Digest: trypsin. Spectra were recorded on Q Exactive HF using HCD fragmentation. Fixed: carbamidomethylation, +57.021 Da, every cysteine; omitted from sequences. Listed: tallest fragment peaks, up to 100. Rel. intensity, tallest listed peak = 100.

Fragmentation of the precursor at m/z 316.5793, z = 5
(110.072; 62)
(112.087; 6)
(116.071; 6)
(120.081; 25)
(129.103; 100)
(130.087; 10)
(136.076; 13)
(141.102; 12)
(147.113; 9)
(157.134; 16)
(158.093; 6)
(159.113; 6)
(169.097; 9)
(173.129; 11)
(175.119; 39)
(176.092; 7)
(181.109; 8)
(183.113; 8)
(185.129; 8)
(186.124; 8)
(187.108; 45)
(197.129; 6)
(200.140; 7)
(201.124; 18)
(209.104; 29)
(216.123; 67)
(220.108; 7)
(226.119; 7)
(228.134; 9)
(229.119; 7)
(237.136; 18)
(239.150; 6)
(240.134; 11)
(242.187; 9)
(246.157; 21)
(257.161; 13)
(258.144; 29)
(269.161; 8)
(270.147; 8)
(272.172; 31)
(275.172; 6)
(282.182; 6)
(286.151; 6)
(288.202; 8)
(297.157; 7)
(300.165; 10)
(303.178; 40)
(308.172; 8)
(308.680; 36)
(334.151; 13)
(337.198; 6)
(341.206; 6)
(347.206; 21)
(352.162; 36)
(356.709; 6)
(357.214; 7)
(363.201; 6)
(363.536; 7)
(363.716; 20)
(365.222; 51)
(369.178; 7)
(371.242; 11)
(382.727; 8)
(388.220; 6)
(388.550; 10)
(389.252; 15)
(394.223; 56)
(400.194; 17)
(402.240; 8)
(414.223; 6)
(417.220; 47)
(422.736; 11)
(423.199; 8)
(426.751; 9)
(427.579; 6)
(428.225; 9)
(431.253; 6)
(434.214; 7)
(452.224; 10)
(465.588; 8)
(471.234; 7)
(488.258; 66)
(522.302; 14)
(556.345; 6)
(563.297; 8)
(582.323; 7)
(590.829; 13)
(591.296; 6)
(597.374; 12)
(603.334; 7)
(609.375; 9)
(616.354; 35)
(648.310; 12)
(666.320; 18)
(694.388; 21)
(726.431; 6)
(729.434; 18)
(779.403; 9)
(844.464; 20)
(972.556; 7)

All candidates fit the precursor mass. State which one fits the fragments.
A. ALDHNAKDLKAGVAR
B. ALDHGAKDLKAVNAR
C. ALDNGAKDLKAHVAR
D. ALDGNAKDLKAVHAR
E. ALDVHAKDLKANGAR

ALDVHAKDLKANGAR, candidate E.

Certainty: very high
Annotated peaks: {"y5": 488.26, "immonium H": 110.07, "y11³⁺": 394.22, "y7²⁺": 365.22, "y4": 417.22, "y3": 303.18, "y1": 175.12, "y6²⁺": 308.68, "internal DVH": 352.16, "y6": 616.35, "y2": 246.16, "y8": 844.46, "y7": 729.43, "y4-NH3": 400.19, "a2": 157.13, "y10²⁺": 522.30, "y11²⁺": 590.83, "y8²⁺": 422.74, "internal HAKD": 452.22, "y6-NH3²⁺": 300.17, "internal VHA": 308.17, "b2": 185.13, "internal DVHA": 423.20, "y13³⁺": 465.59, "internal KDL": 357.21, "y5-NH3": 471.23, "y11-NH3²⁺": 582.32, "y9": 972.56, "y1-NH3": 158.09, "y7-NH3²⁺": 356.71, "y3-NH3": 286.15, "immonium R-NH3": 112.09, "y8-NH3²⁺": 414.22, "internal HAK": 337.20}